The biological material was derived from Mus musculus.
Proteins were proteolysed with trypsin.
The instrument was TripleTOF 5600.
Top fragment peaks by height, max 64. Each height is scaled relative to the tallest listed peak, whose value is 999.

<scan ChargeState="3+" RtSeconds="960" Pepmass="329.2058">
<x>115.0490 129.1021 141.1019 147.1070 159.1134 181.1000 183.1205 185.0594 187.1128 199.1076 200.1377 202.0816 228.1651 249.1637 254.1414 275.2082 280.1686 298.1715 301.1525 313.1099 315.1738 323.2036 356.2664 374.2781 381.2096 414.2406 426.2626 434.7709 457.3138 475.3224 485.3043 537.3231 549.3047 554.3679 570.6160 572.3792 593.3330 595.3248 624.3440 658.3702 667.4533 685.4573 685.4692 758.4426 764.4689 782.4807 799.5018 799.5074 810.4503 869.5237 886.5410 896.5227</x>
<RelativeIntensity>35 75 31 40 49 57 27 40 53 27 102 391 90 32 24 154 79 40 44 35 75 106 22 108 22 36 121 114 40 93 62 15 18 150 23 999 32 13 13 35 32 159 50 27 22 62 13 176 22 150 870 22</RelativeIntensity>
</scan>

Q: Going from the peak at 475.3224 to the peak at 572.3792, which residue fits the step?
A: The gap comes to 97.0568. The residue that fits is proline (P), residue mass 97.0528.

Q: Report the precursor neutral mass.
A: The m/z less the proton mass (1.00728), all multiplied by 3, is 984.596 Da.

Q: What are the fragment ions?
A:
572.3792,y5
886.5410,y8
202.0816,internal SN
685.4573,y6
275.2082,y2
554.3679,y5-H2O
869.5237,y8-NH3
434.7709,y8-H2O²⁺
374.2781,y3
323.2036,precursor-H2O³⁺
475.3224,y4
129.1021,y1-H2O
782.4807,y7-NH3
181.1000,internal PT-H2O
159.1134,a2
301.1525,b3
457.3138,y4-H2O
414.2406,b4
667.4533,y6-H2O
199.1076,internal PT
356.2664,y3-H2O
799.5018,y7

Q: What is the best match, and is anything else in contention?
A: VSNLPTVKK [secure]

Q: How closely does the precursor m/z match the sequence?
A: The deviation from the calculated m/z of 329.2062 is -1.2 ppm.

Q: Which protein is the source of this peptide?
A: Glutathione S-transferase A3 (Gsta3, P30115), residues 188 to 196.